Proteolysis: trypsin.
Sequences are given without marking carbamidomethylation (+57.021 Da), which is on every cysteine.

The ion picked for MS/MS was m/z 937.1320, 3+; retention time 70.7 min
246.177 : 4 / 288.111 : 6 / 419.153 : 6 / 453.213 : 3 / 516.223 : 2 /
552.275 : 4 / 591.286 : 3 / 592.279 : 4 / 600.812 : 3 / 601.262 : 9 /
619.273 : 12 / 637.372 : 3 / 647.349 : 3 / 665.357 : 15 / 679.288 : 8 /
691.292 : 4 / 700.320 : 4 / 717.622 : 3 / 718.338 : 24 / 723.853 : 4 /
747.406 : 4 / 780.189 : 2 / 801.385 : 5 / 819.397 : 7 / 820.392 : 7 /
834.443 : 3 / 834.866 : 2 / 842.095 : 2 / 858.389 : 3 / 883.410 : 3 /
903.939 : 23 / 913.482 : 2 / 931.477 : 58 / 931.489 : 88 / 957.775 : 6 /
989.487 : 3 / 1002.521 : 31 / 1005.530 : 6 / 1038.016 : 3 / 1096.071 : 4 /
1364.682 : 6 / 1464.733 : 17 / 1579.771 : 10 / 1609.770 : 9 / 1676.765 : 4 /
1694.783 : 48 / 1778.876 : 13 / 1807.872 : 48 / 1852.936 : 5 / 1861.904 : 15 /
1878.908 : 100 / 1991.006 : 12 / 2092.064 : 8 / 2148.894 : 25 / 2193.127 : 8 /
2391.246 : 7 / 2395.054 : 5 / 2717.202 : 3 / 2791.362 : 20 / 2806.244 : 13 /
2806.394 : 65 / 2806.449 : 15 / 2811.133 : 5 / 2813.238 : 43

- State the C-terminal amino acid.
  That is lysine (K).

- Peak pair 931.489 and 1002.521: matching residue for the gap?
  The gap comes to 71.032. The residue that fits is alanine (A), residue mass 71.037.

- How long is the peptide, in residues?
  26 residues.

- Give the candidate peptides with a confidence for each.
  - TDAMSLVTGKPVYTDDLAPSDCLIVK, 0.99

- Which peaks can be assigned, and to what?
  [(1878.908, "b18"), (931.489, "y8"), (931.477, "precursor-NH3+++"), (1694.783, "b16"), (1807.872, "b17"), (1002.521, "y9"), (718.338, "b7"), (1464.733, "b14"), (1861.904, "b18-NH3"), (619.273, "b6"), (1991.006, "y18"), (1579.771, "b15"), (601.262, "b6-H2O"), (1609.770, "y14"), (2092.064, "y19"), (819.397, "b8"), (2391.246, "y22"), (419.153, "b4"), (801.385, "b8-H2O"), (1096.071, "y20++"), (691.292, "int. PVYTDD"), (246.177, "y2"), (747.406, "y6"), (1676.765, "b16-H2O"), (700.320, "b7-H2O"), (723.853, "y13++"), (858.389, "b9-H2O"), (834.443, "y7"), (1038.016, "y19-NH3++"), (600.812, "b12++"), (913.482, "y8-H2O")]

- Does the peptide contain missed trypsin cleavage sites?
  No, none.

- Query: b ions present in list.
  b4, b6, b7, b8, b12, b14, b15, b16, b17 and b18.